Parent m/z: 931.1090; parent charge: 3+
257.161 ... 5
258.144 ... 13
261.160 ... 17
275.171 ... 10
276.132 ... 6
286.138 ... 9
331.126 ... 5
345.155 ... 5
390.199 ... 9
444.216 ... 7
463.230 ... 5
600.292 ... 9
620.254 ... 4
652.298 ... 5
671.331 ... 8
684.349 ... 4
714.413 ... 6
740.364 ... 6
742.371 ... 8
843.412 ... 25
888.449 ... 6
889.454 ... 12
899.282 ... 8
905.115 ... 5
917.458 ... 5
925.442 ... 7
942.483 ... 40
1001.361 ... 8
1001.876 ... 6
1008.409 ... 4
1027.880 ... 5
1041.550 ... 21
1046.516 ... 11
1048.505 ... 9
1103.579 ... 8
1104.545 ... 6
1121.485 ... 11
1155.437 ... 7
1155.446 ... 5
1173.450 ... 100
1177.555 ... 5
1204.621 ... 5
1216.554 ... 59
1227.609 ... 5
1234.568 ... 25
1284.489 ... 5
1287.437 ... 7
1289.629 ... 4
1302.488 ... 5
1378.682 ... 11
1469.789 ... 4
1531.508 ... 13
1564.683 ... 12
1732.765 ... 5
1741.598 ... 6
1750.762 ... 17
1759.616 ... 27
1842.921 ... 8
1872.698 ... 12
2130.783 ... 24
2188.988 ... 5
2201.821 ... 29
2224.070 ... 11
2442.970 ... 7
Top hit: TGFH[+57.0215]FC[+57.0215]GGSLISENWVVTAAHC[+57.0215]GVK (very low); alternatively [+57.0215]-TGFHFC[+57.0215]GGSLISENWVVTAAHC[+57.0215]GVK (very low)
The doubt is over which residue is modified.
Measured neutral mass: 2790.305 Da
Assignments, taking the likeliest candidate:
257.161 ... 5 unknown
258.144 ... 13 int(GSL)
261.160 ... 17 unknown
275.171 ... 10 unknown
276.132 ... 6 unknown
286.138 ... 9 unknown
331.126 ... 5 int(SEN)
345.155 ... 5 unknown
390.199 ... 9 unknown
444.216 ... 7 unknown
463.230 ... 5 y4
600.292 ... 9 y5
620.254 ... 4 unknown
652.298 ... 5 b12-H2O++
671.331 ... 8 y6
684.349 ... 4 unknown
714.413 ... 6 unknown
740.364 ... 6 unknown
742.371 ... 8 y7
843.412 ... 25 y8
888.449 ... 6 unknown
889.454 ... 12 unknown
899.282 ... 8 unknown
905.115 ... 5 unknown
917.458 ... 5 unknown
925.442 ... 7 unknown
942.483 ... 40 y9
1001.361 ... 8 unknown
1001.876 ... 6 unknown
1008.409 ... 4 b9
1027.880 ... 5 unknown
1041.550 ... 21 y10
1046.516 ... 11 unknown
1048.505 ... 9 unknown
1103.579 ... 8 unknown
1104.545 ... 6 unknown
1121.485 ... 11 b10
1155.437 ... 7 unknown
1155.446 ... 5 unknown
1173.450 ... 100 unknown
1177.555 ... 5 unknown
1204.621 ... 5 unknown
1216.554 ... 59 b11-H2O
1227.609 ... 5 unknown
1234.568 ... 25 b11
1284.489 ... 5 unknown
1287.437 ... 7 unknown
1289.629 ... 4 unknown
1302.488 ... 5 unknown
1378.682 ... 11 unknown
1469.789 ... 4 unknown
1531.508 ... 13 unknown
1564.683 ... 12 b14
1732.765 ... 5 b15-H2O
1741.598 ... 6 unknown
1750.762 ... 17 b15
1759.616 ... 27 unknown
1842.921 ... 8 unknown
1872.698 ... 12 unknown
2130.783 ... 24 unknown
2188.988 ... 5 unknown
2201.821 ... 29 unknown
2224.070 ... 11 unknown
2442.970 ... 7 unknown

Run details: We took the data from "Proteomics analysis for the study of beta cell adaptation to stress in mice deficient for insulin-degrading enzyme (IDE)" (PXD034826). Organism(s): Mus musculus. Recorded for this sample: strain: NOD; material: pancreatic islets. The peptides come from proteins digested with trypsin. Spectra were acquired on timsTOF. Fragment peaks have been charge-reduced to 1+ wherever their charge could be determined.